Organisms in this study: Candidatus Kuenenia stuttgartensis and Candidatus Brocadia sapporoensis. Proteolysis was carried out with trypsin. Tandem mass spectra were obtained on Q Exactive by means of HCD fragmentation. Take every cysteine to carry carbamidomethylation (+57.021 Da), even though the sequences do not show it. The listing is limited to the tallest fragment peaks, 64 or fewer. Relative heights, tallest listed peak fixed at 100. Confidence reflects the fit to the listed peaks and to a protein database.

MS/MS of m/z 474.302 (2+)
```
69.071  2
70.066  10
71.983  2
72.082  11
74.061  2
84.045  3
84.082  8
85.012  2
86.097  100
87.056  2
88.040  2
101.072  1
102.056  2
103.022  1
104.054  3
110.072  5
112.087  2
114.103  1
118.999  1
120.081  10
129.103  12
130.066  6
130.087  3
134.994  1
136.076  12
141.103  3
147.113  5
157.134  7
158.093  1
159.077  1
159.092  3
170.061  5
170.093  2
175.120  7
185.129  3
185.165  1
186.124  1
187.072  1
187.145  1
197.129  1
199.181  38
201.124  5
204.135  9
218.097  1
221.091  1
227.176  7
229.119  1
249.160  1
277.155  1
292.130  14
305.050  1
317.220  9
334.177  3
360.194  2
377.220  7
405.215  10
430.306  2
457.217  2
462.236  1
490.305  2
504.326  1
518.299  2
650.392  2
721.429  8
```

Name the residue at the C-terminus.
K (lysine).

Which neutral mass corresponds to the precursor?
M = (m/z − 1.00728) × 2 = 946.589 Da.

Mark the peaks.
147.113 [y1 +K] | 204.135 [y2 +G] | 317.220 [y3 +I] | 430.306 [y4 +L] | 650.392 [y6 +GY] | 721.429 [y7 +A] | 227.176 [b2 +LI] | 518.299 [b5 +AGY] | 129.103 [y1-H2O] | 130.087 [y1-NH3] | 186.124 [y2-H2O] | 199.181 [a2] | 490.305 [a5] | 157.134 [internal IA-CO] | 185.129 [internal IA] | 221.091 [internal GY] | 249.160 [internal YL-CO] | 277.155 [internal YL] | 292.130 [internal AGY] | 334.177 [internal GYL] | 405.215 [internal IAGY] | 84.082 [K-NH3 immonium] | 86.097 [L/I immonium] | 136.076 [Y immonium]

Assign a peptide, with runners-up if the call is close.
LIAGYLIGK, confident, 99%